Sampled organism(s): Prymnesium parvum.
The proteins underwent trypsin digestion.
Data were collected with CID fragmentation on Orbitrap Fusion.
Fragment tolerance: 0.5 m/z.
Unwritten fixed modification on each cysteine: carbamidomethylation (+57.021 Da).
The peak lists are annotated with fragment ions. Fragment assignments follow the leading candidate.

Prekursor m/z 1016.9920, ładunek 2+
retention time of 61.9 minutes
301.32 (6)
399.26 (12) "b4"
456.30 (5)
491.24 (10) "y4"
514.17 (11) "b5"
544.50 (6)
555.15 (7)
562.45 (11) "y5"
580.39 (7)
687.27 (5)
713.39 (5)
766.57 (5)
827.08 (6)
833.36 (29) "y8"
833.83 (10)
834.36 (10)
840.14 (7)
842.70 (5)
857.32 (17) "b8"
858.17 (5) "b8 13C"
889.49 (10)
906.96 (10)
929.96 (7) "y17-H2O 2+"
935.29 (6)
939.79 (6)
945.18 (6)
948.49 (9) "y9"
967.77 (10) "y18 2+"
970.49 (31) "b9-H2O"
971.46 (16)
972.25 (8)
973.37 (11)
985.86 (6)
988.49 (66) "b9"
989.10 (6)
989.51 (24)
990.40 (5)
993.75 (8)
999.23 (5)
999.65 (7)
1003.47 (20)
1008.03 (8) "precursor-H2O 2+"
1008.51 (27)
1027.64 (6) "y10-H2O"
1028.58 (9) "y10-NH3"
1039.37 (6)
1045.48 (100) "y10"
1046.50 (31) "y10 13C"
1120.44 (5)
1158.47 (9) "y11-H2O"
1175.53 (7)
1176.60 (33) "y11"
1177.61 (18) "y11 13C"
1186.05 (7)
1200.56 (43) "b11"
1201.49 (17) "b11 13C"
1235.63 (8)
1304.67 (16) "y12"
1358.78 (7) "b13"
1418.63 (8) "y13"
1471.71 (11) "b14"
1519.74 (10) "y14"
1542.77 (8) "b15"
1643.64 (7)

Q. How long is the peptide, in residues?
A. It contains 19 residues.

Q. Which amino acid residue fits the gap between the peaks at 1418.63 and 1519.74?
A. Delta = 101.11; match: threonine (T) (residue mass 101.05).

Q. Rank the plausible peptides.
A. VGLEDTNKMPDGTLATNEK
Probability correct: 99%

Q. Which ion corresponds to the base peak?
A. m/z 1045.48 is labelled y10, which refers to the last 10 residues (PDGTLATNEK), charge 1+.

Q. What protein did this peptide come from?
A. 3-keto-5-aminohexanoate cleavage enzyme (AB1Y20_021751, A0AB34JKC5), residues 233 to 251.

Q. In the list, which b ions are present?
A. b4, b5, b8, b9, b11, b13, b14 and b15.